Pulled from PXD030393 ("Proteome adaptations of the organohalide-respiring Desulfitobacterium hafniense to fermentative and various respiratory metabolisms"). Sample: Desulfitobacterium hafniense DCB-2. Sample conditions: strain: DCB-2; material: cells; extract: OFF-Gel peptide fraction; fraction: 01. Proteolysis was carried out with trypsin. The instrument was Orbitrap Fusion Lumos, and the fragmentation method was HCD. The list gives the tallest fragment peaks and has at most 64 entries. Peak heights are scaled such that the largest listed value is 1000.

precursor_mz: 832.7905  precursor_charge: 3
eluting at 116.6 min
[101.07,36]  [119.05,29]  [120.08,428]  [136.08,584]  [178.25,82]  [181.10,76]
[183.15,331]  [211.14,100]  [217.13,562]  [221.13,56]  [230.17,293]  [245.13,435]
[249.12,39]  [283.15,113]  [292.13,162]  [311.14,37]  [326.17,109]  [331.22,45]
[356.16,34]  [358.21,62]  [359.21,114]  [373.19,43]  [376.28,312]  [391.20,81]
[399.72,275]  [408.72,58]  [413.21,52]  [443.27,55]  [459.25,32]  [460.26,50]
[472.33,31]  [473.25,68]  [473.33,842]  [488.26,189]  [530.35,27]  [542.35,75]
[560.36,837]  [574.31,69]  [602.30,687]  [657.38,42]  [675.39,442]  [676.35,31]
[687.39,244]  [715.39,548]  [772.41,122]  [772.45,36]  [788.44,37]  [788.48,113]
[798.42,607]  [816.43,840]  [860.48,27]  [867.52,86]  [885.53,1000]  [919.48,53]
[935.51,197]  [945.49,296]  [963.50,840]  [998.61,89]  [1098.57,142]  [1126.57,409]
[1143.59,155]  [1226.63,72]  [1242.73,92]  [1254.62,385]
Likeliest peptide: (tmt)-EENITFYQPFLPIDSPK(tmt) (confidence 99%)
Chemical formula: C112[13C]8H180N22[15N]2O33
Theoretical neutral mass: 2495.3354 Da
Precursor error: +5.7 ppm
Share of listed intensity explained: 92%
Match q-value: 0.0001
Organism: Desulfitobacterium hafniense
Precursor neutral mass: 2495.350 Da
Interpreted peaks: y1 +K(tmt) at 376.28, y2 +P at 473.33, y3 +S at 560.36, y4 +D at 675.39, y5 +I at 788.48, y6 +P at 885.53, y6++ at 443.27, y7 +L at 998.61, y9 +PF at 1242.73, b1 +(tmt)-E at 359.21, b2 +E at 488.26, b3 +N at 602.30, b4 +I at 715.39, b5 +T at 816.43, b6 +F at 963.50, b7 +Y at 1126.57, b8 +Q at 1254.62, y3-H2O at 542.35, y4-H2O at 657.38, y6-H2O at 867.52, b5-H2O at 798.42, b6-H2O at 945.49, a1 at 331.22, a2 at 460.26, a3 at 574.31, a4 at 687.39, a5 at 788.44, a6 at 935.51, a7 at 1098.57, a8 at 1226.63, internal LP-CO at 183.15, internal LP at 211.14, internal PF-CO at 217.13, internal TF-CO at 221.13, internal PF at 245.13, internal TF at 249.12, internal FY-CO at 283.15, internal YQ at 292.13, internal FY at 311.14, internal PID at 326.17, internal PFL at 358.21, internal QPF at 373.19, internal PIDS at 413.21, imm. Q at 101.07, imm. F at 120.08, imm. Y at 136.08, cleaved tag at 230.17